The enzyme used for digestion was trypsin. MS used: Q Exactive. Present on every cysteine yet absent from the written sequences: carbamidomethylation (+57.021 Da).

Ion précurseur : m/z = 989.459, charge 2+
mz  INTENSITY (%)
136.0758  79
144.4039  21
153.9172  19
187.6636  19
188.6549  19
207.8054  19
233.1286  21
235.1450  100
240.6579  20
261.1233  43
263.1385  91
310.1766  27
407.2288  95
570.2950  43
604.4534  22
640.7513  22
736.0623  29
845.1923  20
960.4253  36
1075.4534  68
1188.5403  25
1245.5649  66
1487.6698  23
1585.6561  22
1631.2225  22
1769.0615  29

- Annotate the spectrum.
  136.0758  Imm-Y
233.1286  internal-YP-CO
235.1450  a2
261.1233  internal-YP
263.1385  b2
310.1766  y2
407.2288  y3
570.2950  y4
960.4253  y8
1075.4534  y9
1188.5403  y10
1245.5649  y11
1487.6698  y13
1585.6561  y14-NH3

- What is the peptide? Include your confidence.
  1. YVIDNQGIDSDTSYPYK [99%]

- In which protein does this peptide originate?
  Cystein proteinase inhibitor protein salarin (CTSS, A0A671VG63), residues 211 to 227.

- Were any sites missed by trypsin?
  Count: 0.

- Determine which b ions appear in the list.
  b2.